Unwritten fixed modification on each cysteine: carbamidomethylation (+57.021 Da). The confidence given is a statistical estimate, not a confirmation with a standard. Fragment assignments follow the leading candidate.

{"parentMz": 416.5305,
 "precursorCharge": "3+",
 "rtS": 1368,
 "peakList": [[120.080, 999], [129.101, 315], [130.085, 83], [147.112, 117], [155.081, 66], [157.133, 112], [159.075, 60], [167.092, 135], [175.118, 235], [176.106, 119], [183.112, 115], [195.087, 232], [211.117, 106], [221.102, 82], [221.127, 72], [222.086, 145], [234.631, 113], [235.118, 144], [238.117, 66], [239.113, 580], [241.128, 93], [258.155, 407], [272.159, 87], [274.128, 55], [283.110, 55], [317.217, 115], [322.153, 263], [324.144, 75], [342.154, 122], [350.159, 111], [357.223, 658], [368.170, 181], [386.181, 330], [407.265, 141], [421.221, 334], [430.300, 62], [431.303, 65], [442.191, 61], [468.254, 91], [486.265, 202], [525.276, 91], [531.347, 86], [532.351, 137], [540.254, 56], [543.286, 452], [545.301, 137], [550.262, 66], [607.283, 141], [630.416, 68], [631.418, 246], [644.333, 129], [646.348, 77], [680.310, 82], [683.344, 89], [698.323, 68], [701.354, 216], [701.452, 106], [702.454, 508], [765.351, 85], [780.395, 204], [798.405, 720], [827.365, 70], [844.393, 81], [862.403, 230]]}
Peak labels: 175.118: y1+ +R, 322.153: y2+ +M[Oxidation], 421.221: y3+ +V, 211.117: y3++, 550.262: y4+ +E, 607.283: y5+ +G, 765.351: y7+ +GT, 862.403: y8+ +P, 386.181: b3+ +FTH, 540.254: b5+ +PG, 698.323: b7+ +TG, 827.365: b8+ +E, 258.155: y2-CH4SO+, 357.223: y3-CH4SO+, 486.265: y4-CH4SO+, 543.286: y5-CH4SO+, 644.333: y6-CH4SO+, 701.354: y7-CH4SO+, 798.405: y8-CH4SO+, 844.393: y8-H2O+, 368.170: b3-H2O+, 680.310: b7-H2O+, 221.127: a2+, 442.191: internal-PGTGE, 120.080: Imm-F
Proposed sequence: FTHPGTGEVM[Oxidation]R (near certain)
Modifications: oxidation on M10
Molecular formula: C53H82N16O17S
Mass error: -5.4 ppm
Intensity explained: 54%
Cleavages seen: 8 of 10
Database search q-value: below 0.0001
Order taken from the database: F1-H3

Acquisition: The protein sample was treated with trypsin for digestion. Fragmentation by HCD; spectra measured on Orbitrap Fusion Lumos.